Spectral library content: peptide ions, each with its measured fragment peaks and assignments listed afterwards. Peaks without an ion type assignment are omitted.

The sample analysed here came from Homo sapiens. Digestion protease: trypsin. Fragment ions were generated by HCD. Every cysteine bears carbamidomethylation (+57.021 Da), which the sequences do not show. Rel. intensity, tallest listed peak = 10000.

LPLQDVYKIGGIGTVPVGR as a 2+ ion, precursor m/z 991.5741
912.525		10000 [y10]
428.263		8538 [y4]
1025.614		6532 [y11]
1070.623		5918 [b9]
935.034		5657 [y18²⁺]
685.402		4491 [y7]
666.385		3923 [b6]
1153.710		3909 [y12]
1317.774		3802 [y13 M+1]
1316.771		3723 [y13]
957.545		3647 [b8]
1554.891		3594 [b15]
855.511		3390 [y9]
982.574		3243 [precursor-H2O²⁺]
886.509		1577 [y17²⁺]
829.963		1517 [y16²⁺]
829.447		1413 [b7]
1415.840		1380 [y14]
1530.870		1379 [y15]
232.141		1275 [y2]
567.313		1212 [b5]
553.296		1098 [int. PLQDV]
527.331		959 [y5]
183.150		912 [a2]
Certainty: high, 99%